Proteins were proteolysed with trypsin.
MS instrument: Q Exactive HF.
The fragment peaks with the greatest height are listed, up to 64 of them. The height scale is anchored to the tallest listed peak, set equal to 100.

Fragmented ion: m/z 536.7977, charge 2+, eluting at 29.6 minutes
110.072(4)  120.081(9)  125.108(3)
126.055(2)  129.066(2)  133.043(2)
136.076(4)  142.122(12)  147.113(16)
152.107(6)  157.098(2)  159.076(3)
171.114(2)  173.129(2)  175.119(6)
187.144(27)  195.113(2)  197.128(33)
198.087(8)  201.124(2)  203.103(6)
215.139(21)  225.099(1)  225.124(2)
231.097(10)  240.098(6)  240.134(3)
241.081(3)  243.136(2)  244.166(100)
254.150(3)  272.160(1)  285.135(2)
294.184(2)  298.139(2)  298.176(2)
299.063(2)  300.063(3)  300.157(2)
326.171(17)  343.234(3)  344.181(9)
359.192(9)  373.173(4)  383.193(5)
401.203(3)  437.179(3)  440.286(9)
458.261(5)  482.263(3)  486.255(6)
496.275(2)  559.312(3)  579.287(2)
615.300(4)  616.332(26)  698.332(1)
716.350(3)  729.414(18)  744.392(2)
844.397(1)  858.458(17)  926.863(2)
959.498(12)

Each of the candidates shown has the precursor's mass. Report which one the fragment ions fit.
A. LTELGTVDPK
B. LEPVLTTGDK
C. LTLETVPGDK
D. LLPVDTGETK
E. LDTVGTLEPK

Candidate A, LTELGTVDPK.

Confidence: 99%
Fragment matches:
ion	m/z
y1	147.11
internal GT	159.08
internal LG	171.11
internal TV-CO	173.13
a2	187.14
b2-H2O	197.13
internal TV	201.12
internal TE-CO	203.10
b2	215.14
internal EL-H2O	225.12
internal TE	231.10
internal EL	243.14
y2	244.17
internal LGT-H2O	254.15
internal LGT	272.16
y6-NH3²⁺	300.16
b3-H2O	326.17
b3	344.18
y3	359.19
internal GTVD	373.17
internal TELG	401.20
y4	458.26
b5-H2O	496.28
y5	559.31
y6	616.33
y7	729.41
y8	858.46
y9	959.50